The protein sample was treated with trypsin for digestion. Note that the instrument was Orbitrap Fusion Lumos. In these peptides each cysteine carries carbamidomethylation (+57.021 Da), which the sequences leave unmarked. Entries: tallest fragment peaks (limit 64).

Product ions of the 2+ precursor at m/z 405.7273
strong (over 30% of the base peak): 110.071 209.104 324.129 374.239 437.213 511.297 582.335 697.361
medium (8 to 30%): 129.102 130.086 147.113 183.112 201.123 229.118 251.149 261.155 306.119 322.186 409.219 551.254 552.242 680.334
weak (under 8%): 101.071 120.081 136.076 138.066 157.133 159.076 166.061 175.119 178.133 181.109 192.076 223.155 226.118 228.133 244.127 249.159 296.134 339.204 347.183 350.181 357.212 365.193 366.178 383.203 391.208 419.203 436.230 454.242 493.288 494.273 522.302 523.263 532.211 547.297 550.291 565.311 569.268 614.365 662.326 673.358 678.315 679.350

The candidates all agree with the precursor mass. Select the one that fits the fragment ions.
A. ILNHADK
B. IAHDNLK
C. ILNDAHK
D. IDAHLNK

D (IDAHLNK). b and y ions that find a matching peak: 2 for A, 6 for B, 2 for C and 8 for D.

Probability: 0.99
Assigned peaks:
  110.071 imm(H)
  129.102 y1-H2O
  130.086 y1-NH3
  147.113 y1
  181.109 int(AH-CO)
  201.123 a2
  209.104 int(AH)
  223.155 int(HL-CO)
  228.133 int(LN)
  229.118 b2
  244.127 y2-NH3
  251.149 int(HL)
  261.155 y2
  322.186 int(AHL)
  324.129 int(DAH)
  357.212 y3-NH3
  365.193 int(HLN)
  374.239 y3
  409.219 a4
  419.203 b4-H2O
  436.230 int(AHLN)
  437.213 b4
  493.288 y4-H2O
  494.273 y4-NH3
  511.297 y4
  565.311 y5-NH3
  582.335 y5
  679.350 y6-H2O
  680.334 y6-NH3
  697.361 y6